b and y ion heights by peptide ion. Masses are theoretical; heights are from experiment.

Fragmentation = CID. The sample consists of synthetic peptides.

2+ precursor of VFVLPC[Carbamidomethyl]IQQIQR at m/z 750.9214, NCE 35
247.144: 110 [b2];
303.178: 20 [y2];
346.213: 220 [b3];
416.262: 20 [y3];
459.297: 130 [b4];
521.777: 350 [y8++];
544.320: 50 [y4];
578.319: 220 [y9++];
627.853: 60 [y10++];
672.379: 60 [y5];
701.387: 10 [y11++];
716.380: 20 [b6];
785.463: 20 [y6];
829.464: 40 [b7];
945.493: 30 [y7];
957.523: 30 [b8];
1042.546: 1000 [y8];
1085.581: 20 [b9];
1155.630: 90 [y9];
1198.665: 30 [b10];
1254.699: 20 [y10];
1326.724: 30 [b11]

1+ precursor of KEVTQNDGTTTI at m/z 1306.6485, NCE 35
458.261: 40 [b4];
586.320: 110 [b5];
700.362: 100 [b6];
721.336: 40 [y7];
815.389: 1000 [b7];
849.395: 50 [y8];
872.411: 70 [b8];
950.443: 70 [y9];
973.458: 290 [b9];
1049.511: 30 [y10];
1074.506: 310 [b10];
1175.554: 500 [b11];
1178.554: 30 [y11]

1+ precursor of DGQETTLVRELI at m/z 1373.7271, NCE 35
530.330: 40 [y4];
531.205: 40 [b5];
629.398: 60 [y5];
632.252: 10 [b6];
742.482: 50 [y6];
745.336: 30 [b7];
843.530: 60 [y7];
844.405: 150 [b8];
944.578: 360 [y8];
1000.506: 100 [b9];
1073.620: 30 [y9];
1129.548: 110 [b10];
1201.679: 30 [y10];
1242.632: 230 [b11];
1258.700: 1000 [y11]

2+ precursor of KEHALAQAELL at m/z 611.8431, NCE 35
245.186: 70 [y2];
374.229: 20 [y3];
389.714: 20 [b7++];
395.204: 30 [b3];
425.233: 30 [b8++];
445.266: 30 [y4];
466.241: 40 [b4];
489.754: 300 [b9++];
546.296: 1000 [b10++];
547.796: 30 [y10++];
573.324: 60 [y5];
579.325: 280 [b5];
644.361: 60 [y6];
650.362: 110 [b6];
757.445: 20 [y7];
778.421: 110 [b7];
828.483: 20 [y8];
849.458: 70 [b8];
965.541: 40 [y9];
978.500: 180 [b9];
1091.584: 20 [b10];
1094.584: 30 [y10]

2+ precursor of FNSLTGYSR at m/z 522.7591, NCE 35
175.119: 62 [y1];
262.151: 575 [y2];
292.145: 38 [y5++];
349.151: 125 [b3];
392.203: 38 [y7++];
425.214: 88 [y3];
449.225: 62 [y8++];
462.235: 125 [b4];
482.236: 475 [y4];
563.282: 100 [b5];
583.283: 888 [y5];
620.304: 25 [b6];
696.367: 238 [y6];
783.367: 1000 [b7];
870.399: 25 [b8];
897.442: 62 [y8]

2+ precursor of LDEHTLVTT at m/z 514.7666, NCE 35
221.113: 380 [y2];
229.118: 30 [b2];
320.182: 50 [y3];
355.179: 20 [b6++];
400.711: 30 [y7++];
404.714: 40 [b7++];
433.266: 30 [y4];
455.237: 380 [b8++];
495.220: 30 [b4];
534.313: 20 [y5];
596.267: 20 [b5];
709.352: 200 [b6];
800.415: 30 [y7];
808.420: 1000 [b7];
909.468: 370 [b8]

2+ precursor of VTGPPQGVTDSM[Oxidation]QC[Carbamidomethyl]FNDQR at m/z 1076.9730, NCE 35
303.178: 20 [y2];
418.204: 30 [y3];
532.247: 60 [y4];
580.309: 40 [b6];
637.330: 30 [b7];
679.316: 80 [y5];
736.399: 110 [b8];
837.446: 30 [b9];
839.346: 120 [y6];
899.878: 40 [y15++];
948.404: 350 [y16++];
952.473: 120 [b10];
967.405: 100 [y7];
976.915: 1000 [y17++];
1027.439: 140 [y18++];
1039.505: 20 [b11];
1114.440: 60 [y8];
1186.541: 30 [b12];
1201.472: 230 [y9];
1314.599: 40 [b13];
1316.499: 130 [y10];
1417.547: 310 [y11];
1474.630: 30 [b14];
1516.615: 40 [y12];
1573.637: 150 [y13];
1621.698: 30 [b15];
1735.741: 20 [b16];
1798.748: 40 [y15];
1850.768: 70 [b17];
1978.827: 20 [b18]

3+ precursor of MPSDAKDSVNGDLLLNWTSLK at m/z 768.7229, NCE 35
260.197: 34 [y2];
316.133: 68 [b3];
317.682: 17 [y5++];
347.229: 153 [y3];
374.703: 17 [y6++];
416.679: 34 [b8++];
431.159: 85 [b4];
448.277: 153 [y4];
466.213: 34 [b9++];
487.787: 51 [y8++];
502.197: 85 [b5];
523.235: 68 [b10++];
544.329: 51 [y9++];
551.745: 34 [b11++];
601.843: 51 [y10++];
609.259: 390 [b12++];
630.292: 102 [b6];
634.356: 254 [y5];
665.801: 271 [b13++];
687.375: 102 [y12++];
722.343: 458 [b14++];
736.909: 288 [y13++];
745.319: 153 [b7];
748.399: 915 [y6];
778.885: 51 [b15++];
832.351: 34 [b8];
835.906: 102 [b16++];
837.938: 51 [y15++];
861.483: 1000 [y7];
901.986: 51 [y16++];
928.946: 186 [b17++];
931.419: 220 [b9];
937.505: 102 [y17++];
974.567: 508 [y8];
979.470: 203 [b18++];
995.018: 34 [y18++];
1022.986: 102 [b19++];
1038.534: 322 [y19++];
1045.462: 119 [b10];
1079.528: 271 [b20++];
1087.060: 305 [y20++];
1087.651: 576 [y9];
1102.483: 34 [b11];
1202.678: 68 [y10];
1217.510: 51 [b12];
1259.699: 51 [y11];
1330.594: 34 [b13];
1373.742: 17 [y12]

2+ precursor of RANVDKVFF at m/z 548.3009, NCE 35
166.086: 170 [y1];
228.146: 21 [b2];
313.155: 436 [y2];
342.188: 43 [b3];
342.693: 21 [b6++];
392.227: 213 [b7++];
412.223: 43 [y3];
434.732: 53 [y7++];
441.257: 138 [b4];
465.761: 1000 [b8++];
470.250: 21 [y8++];
540.318: 575 [y4];
556.284: 170 [b5];
655.345: 43 [y5];
684.379: 234 [b6];
783.447: 542 [b7];
868.456: 21 [y7];
930.516: 96 [b8]

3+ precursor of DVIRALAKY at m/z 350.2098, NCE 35
182.081: 30 [y1];
215.103: 120 [b2];
242.648: 10 [b4++];
334.708: 20 [b6++];
361.221: 40 [y6++];
381.213: 40 [y3];
417.763: 1000 [y7++]